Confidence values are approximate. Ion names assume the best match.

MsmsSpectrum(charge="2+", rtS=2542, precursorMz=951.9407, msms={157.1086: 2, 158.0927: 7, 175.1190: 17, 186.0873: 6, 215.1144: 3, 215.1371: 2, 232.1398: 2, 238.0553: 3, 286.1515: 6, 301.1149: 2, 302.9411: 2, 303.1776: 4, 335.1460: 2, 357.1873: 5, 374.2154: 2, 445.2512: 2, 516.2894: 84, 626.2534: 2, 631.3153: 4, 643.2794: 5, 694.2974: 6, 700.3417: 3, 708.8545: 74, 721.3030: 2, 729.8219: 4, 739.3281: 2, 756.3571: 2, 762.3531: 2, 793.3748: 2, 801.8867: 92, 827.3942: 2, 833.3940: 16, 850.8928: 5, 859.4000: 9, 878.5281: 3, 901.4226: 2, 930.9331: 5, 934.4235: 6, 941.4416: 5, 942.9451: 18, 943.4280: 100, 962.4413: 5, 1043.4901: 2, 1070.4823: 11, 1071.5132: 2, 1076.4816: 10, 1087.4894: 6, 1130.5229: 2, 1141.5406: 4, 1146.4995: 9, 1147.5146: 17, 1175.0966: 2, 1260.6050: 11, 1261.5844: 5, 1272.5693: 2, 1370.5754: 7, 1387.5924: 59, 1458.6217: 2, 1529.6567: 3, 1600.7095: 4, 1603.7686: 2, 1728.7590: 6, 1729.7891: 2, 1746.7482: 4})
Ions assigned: 175.1190 y1 +R, 232.1398 y2 +G, 303.1776 y3 +A, 374.2154 y4 +A, 445.2512 y5 +A, 516.2894 y6 +A, 631.3153 y7 +D, 762.3531 y8 +M, 833.3940 y9 +A, 962.4413 y10 +E, 1076.4816 y11 +N, 1147.5146 y12 +A, 1260.6050 y13 +L, 708.8545 y14(2+) +R, 801.8867 y16(2+) +AD, 859.4000 y17(2+) +D, 186.0873 b2 +NA, 301.1149 b3 +D, 643.2794 b6 +ADR, 756.3571 b7 +L, 827.3942 b8 +A, 941.4416 b9 +N, 1070.4823 b10 +E, 1272.5693 b12 +AM, 1387.5924 b13 +D, 694.2974 b13(2+), 1458.6217 b14 +A, 729.8219 b14(2+), 1529.6567 b15 +A, 1600.7095 b16 +A, 1728.7590 b18 +AG, 157.1086 y1-18, 215.1144 y2-17, 286.1515 y3-17, 357.1873 y4-17, 700.3417 y14-17(2+), 793.3748 y16-17(2+), 850.8928 y17-17(2+), 626.2534 b6-17, 739.3281 b7-17, 1370.5754 b13-17, 721.3030 b14-17(2+), 158.0927 a2, 942.9451 parent-18(2+), 943.4280 parent-17(2+)
Leading candidate: NADADRLANEAMDAAAAGR
Confidence: 0.99
Backbone bonds with an ion: 16 of 18
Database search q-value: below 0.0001
Protein's organism: Frankia alni
Precursor neutral mass: 1901.867 Da

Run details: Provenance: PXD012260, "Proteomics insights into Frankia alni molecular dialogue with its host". The sample comes from Frankia alni ACN14a. Sample details: strain: ACN14a. The protein sample was treated with trypsin for digestion. Analysis was carried out on Q Exactive.